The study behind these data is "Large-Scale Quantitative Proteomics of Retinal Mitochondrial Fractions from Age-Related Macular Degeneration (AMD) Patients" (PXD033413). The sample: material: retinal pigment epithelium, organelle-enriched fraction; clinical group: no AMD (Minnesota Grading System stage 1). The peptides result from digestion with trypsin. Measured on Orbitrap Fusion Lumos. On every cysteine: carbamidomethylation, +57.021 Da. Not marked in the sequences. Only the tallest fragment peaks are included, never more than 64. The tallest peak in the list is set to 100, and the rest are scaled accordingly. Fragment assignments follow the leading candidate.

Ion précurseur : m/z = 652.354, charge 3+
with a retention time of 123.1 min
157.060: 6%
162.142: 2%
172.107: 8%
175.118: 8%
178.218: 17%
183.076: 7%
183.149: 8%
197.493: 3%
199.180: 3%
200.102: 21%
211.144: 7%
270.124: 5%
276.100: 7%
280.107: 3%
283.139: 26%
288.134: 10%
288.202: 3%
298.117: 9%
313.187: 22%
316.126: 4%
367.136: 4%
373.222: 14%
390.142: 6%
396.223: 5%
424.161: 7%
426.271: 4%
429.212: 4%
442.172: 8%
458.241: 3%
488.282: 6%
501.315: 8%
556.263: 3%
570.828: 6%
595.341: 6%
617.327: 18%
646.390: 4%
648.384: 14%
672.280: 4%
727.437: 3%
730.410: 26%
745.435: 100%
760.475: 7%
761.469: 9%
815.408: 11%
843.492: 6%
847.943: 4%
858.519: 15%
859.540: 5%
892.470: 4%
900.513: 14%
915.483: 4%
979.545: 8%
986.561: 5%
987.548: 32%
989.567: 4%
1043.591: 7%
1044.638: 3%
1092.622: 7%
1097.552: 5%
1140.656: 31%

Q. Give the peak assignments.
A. 175.118 -> y1 +R; 288.202 -> y2 +I; 501.315 -> y4 +NV; 648.384 -> y5 +F; 745.435 -> y6 +P; 373.222 -> y6²⁺; 858.519 -> y7 +L; 1043.591 -> y9 +GQ; 1140.656 -> y10 +P; 570.828 -> y10²⁺; 200.102 -> b2 +AQ; 313.187 -> b3 +L; 426.271 -> b4 +L; 815.408 -> b7 +CTQ; 1097.552 -> b10 +PGQ; 183.076 -> b2-NH3; 172.107 -> a2; 183.149 -> LP-CO internal; 211.144 -> LP internal; 283.139 -> QPG internal; 390.142 -> CTQ internal; 396.223 -> PGQL internal; 458.241 -> PFNV internal

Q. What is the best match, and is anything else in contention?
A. AQLLCTQPGQLPFNVIR
Confidence: very high

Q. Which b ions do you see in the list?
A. b2, b3, b4, b7 and b10.

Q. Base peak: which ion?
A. The annotation at m/z 745.435 is y6, which stands for the last 6 residues (PFNVIR), charge 1+.

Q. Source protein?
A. Semaphorin-4A (SEMA4A, Q9H3S1), residues 289 to 305.